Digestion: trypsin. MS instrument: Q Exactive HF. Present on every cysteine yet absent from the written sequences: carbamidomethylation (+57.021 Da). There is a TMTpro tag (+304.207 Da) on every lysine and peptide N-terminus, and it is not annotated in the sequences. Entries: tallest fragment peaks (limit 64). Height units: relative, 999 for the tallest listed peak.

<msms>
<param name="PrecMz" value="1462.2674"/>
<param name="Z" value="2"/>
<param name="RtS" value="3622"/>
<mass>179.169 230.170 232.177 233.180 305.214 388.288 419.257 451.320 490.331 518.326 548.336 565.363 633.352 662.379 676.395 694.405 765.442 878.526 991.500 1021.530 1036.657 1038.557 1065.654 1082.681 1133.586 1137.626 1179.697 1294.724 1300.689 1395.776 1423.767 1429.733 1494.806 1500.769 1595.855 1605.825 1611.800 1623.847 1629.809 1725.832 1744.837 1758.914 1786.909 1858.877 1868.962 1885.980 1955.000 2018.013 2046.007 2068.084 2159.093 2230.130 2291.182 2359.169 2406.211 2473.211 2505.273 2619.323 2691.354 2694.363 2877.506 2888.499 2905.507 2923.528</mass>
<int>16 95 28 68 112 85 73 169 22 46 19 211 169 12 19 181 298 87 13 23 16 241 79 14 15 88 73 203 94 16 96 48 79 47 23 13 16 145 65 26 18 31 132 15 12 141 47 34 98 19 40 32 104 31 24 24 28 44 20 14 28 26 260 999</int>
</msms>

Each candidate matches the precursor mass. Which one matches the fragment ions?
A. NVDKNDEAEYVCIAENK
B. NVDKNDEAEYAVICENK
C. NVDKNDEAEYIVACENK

Candidate A. Per candidate, the matched b and y ions number 32 for A, 26 for B and 26 for C.

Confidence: almost certain, 99%
Peaks accounted for: 2923.528 prec, 765.442 y(4), 1038.557 y(6), 565.363 y(2), 1294.724 b(6), 694.405 y(3), 633.352 b(3), 451.320 y(1), 1623.847 b(9), 1885.980 b(11), 1786.909 b(10), 305.214 tag ion, 2291.182 y(14), 2046.007 b(12), 1423.767 b(7), 1300.689 y(8), 1137.626 y(7), 878.526 y(5), 1065.654 b(4), 1494.806 b(8), 419.257 b(1), 1179.697 b(5), 1629.809 y(11), 1429.733 y(9), 1500.769 y(10), 518.326 b(2), 2159.093 b(13), 2018.013 a(12), 2230.130 b(14), 1758.914 a(10), 2359.169 b(15), 2505.273 y(16), 2473.211 b(16), 2406.211 y(15), 1021.530 y(6)-NH3, 1595.855 a(9), 490.331 a(2), 676.395 y(3)-H2O, 548.336 y(2)-NH3, 1744.837 y(12), 1611.800 y(11)-H2O, 1395.776 a(7), 1858.877 y(13), 1605.825 b(9)-H2O, 662.379 int. DKN, 1868.962 b(11)-NH3